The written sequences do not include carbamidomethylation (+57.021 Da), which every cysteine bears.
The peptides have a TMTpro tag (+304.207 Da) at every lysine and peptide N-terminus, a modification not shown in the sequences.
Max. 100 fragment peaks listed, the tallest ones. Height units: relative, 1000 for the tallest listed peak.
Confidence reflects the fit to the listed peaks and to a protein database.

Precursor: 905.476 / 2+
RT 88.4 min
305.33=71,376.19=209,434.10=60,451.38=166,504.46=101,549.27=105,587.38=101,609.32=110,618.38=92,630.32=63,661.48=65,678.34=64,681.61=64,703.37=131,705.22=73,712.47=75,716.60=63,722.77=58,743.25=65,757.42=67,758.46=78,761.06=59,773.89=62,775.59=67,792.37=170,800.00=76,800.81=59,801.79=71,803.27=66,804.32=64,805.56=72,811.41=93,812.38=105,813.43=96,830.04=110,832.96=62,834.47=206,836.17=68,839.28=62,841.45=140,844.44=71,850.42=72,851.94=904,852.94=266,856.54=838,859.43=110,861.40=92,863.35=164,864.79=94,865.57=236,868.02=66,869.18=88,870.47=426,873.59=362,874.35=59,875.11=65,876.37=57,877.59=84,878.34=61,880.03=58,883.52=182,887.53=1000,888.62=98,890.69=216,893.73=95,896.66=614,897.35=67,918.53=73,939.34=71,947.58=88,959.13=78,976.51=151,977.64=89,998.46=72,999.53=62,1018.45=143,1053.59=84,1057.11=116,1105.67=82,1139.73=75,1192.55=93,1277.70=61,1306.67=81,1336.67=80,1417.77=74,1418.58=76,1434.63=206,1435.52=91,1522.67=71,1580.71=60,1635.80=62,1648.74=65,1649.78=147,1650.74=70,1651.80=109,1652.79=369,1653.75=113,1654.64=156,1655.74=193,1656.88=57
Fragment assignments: [(792.37, "y7"), (863.35, "y8"), (976.51, "y9"), (1192.55, "y11"), (1306.67, "y12"), (1434.63, "y13"), (376.19, "b1"), (618.38, "b3"), (834.47, "b5"), (947.58, "b6"), (1018.45, "b7"), (1277.70, "b10"), (1522.67, "b12"), (1635.80, "b13"), (1105.67, "b8 or y10"), (896.66, "parent-H2O²⁺"), (977.64, "y9 M+1"), (1435.52, "y13 M+1")]
Peptide: AQNSELASTANMLR (confident)
Backbone bonds with an ion: 9 of 13
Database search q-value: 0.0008
Protein's organism: Homo sapiens
Order taken from the database: S4-E5, S8-A10, N11-M12

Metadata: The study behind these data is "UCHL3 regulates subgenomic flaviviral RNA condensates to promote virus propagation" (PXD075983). The sample analysed here came from Homo sapiens. Biotin-labelled proteins captured on streptavidin magnetic beads, eluted by boiling, digested, TMT labelled, peptides fractionated; LC-MS/MS on Q Exactive Orbitrap. Sample conditions: strain: HEK293; material: streptavidin pulldown of cell lysate; extract: biotinylated proteins (BASU proximity labelling, streptavidin enrichment); mixed conditions: ZIKV sfRNA-BoxB or control RNA motif, Zika virus or mock infection. Protease: trypsin. The instrument was Q Exactive HF, and the fragmentation method was CID. Expect fragment mass errors of up to 0.5 m/z.